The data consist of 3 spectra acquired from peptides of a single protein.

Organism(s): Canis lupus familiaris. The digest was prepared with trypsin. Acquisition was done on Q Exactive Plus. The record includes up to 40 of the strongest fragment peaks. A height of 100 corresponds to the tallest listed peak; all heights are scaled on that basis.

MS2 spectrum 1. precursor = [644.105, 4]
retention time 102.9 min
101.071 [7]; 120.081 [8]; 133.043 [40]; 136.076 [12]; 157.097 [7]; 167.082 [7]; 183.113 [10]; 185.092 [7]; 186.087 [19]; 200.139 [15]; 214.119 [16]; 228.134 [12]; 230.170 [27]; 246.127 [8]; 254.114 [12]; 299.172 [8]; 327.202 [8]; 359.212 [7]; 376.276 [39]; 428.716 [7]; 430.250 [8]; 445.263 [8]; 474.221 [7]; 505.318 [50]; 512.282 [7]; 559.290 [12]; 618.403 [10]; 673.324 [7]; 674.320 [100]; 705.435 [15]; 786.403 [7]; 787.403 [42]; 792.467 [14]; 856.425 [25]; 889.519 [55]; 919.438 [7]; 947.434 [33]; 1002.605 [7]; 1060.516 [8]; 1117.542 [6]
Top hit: (+229.16)-EAEDIC(+57.02)IGQVNILPSSIEK(+229.16) [secure, 99%]
Fragment assignments: 376.28 -> y1; 505.32 -> y2; 618.40 -> y3; 705.44 -> y4; 792.47 -> y5; 889.52 -> y6; 445.26 -> y6++; 1002.61 -> y7; 359.21 -> b1; 430.25 -> b2; 559.29 -> b3; 674.32 -> b4; 787.40 -> b5; 947.43 -> b6; 1060.52 -> b7; 1117.54 -> b8; 919.44 -> a6; 157.10 -> int(PS-CO); 167.08 -> int(PS-H2O); 185.09 -> int(PS); 186.09 -> int(GQ); 200.14 -> int(QV-CO); 214.12 -> int(VN); 228.13 -> int(QV); 299.17 -> int(IGQ); 327.20 -> int(VNI); 101.07 -> imm. Q; 133.04 -> imm. C(cam); 230.17 -> intact tag

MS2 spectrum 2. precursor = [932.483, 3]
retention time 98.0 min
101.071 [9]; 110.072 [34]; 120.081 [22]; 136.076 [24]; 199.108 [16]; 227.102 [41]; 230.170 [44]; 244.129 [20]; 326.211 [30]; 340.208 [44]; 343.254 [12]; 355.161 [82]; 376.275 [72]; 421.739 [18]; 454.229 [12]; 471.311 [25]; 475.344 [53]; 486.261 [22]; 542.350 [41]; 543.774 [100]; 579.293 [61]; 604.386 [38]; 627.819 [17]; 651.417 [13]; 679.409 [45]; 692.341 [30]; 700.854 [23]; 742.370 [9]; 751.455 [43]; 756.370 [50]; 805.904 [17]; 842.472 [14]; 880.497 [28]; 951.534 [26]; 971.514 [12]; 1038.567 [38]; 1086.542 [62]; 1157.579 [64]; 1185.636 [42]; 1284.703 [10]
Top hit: (+229.16)-IQAHYEDAPEQVFSAEFEVK(+229.16) [secure, 99%]
Fragment assignments: 376.28 -> y1; 475.34 -> y2; 604.39 -> y3; 751.46 -> y4; 880.50 -> y5; 951.53 -> y6; 1038.57 -> y7; 1185.64 -> y8; 1284.70 -> y9; 343.25 -> b1; 471.31 -> b2; 542.35 -> b3; 679.41 -> b4; 340.21 -> b4++; 842.47 -> b5; 421.74 -> b5++; 971.51 -> b6; 486.26 -> b6++; 1086.54 -> b7; 543.77 -> b7++; 1157.58 -> b8; 579.29 -> b8++; 627.82 -> b9++; 692.34 -> b10++; 756.37 -> b11++; 805.90 -> b12++; 651.42 -> a4; 199.11 -> int(PE-CO); 227.10 -> int(PE); 355.16 -> int(PEQ); 454.23 -> int(PEQV); 101.07 -> imm. Q; 110.07 -> imm. H; 120.08 -> imm. F; 136.08 -> imm. Y; 230.17 -> intact tag

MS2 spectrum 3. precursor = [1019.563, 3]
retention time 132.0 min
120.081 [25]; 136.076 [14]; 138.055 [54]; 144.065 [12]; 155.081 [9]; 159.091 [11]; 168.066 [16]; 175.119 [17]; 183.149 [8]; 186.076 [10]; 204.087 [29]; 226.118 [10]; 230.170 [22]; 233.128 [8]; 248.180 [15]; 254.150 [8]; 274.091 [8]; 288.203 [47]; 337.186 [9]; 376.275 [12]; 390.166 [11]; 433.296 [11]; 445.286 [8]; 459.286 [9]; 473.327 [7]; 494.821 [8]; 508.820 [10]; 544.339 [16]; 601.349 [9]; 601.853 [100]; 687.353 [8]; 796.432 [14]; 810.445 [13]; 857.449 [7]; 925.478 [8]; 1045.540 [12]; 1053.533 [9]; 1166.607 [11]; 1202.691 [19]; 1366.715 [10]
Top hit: (+229.16)-K(+229.16)GIC(+57.02)VADPYEVTVLQDFFIDLR [secure, 99%]
Fragment assignments: 175.12 -> y1; 288.20 -> y2; 810.45 -> y6; 925.48 -> y7; 1053.53 -> y8; 459.29 -> b4++; 508.82 -> b5++; 544.34 -> b6++; 1202.69 -> b7; 601.85 -> b7++; 796.43 -> b10++; 390.17 -> int(PYE); 120.08 -> imm. F; 136.08 -> imm. Y; 230.17 -> intact tag

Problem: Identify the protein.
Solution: Complement C3 (C3, A0A8C0NYP3).